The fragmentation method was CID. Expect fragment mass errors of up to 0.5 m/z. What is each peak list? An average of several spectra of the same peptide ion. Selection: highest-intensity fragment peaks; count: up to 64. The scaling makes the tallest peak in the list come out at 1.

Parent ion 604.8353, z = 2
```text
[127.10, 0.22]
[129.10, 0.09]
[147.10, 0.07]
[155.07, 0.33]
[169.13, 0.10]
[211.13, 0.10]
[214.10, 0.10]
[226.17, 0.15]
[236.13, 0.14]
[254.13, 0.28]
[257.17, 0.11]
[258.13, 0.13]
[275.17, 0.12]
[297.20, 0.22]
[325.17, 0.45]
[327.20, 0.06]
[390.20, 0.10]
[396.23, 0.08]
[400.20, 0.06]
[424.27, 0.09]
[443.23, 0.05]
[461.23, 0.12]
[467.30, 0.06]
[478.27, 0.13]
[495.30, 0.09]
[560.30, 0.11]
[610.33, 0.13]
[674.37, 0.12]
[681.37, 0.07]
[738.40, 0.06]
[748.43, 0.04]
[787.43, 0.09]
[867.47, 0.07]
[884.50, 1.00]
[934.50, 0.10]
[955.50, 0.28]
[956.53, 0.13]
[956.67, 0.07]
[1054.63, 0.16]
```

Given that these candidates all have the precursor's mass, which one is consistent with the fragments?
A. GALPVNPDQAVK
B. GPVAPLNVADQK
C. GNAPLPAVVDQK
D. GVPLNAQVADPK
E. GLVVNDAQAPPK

B - GPVAPLNVADQK.

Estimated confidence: 99%
Interpreted peaks: 147.10 [y1], 275.17 [y2], 390.20 [y3], 461.23 [y4], 560.30 [y5], 674.37 [y6], 787.43 [y7], 884.50 [y8], 955.50 [y9], 478.27 [y9++], 1054.63 [y10], 155.07 [b2], 254.13 [b3], 325.17 [b4], 748.43 [b8], 934.50 [b10], 129.10 [y1-H2O], 257.17 [y2-H2O], 258.13 [y2-NH3], 443.23 [y4-H2O], 867.47 [y8-NH3], 236.13 [b3-H2O], 127.10 [a2], 226.17 [a3], 297.20 [a4], 956.53 [y9 13C]